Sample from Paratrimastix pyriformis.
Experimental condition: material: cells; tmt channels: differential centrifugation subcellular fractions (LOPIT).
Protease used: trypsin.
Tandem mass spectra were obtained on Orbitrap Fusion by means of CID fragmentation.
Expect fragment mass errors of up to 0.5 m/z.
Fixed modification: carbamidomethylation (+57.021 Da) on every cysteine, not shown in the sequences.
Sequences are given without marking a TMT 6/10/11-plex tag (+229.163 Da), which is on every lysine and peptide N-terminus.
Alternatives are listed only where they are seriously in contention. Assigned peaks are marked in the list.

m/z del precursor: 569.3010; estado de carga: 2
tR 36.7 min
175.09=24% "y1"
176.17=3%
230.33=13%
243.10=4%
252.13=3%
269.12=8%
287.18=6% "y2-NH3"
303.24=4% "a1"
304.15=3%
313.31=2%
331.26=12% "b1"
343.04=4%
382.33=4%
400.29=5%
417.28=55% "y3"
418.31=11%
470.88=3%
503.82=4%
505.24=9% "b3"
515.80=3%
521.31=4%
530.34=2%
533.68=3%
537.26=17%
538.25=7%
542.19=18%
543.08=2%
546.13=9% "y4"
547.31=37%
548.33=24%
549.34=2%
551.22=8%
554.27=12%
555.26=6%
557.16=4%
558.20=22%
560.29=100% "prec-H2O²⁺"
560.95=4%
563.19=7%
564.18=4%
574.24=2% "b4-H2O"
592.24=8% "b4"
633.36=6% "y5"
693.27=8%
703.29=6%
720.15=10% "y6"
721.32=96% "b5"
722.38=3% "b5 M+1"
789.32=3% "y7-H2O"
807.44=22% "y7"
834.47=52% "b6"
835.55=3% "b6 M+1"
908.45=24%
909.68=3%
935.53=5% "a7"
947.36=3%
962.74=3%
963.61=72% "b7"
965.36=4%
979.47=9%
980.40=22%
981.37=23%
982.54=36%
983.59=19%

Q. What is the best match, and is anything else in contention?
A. TSSSEIER
Chance of being right: 99%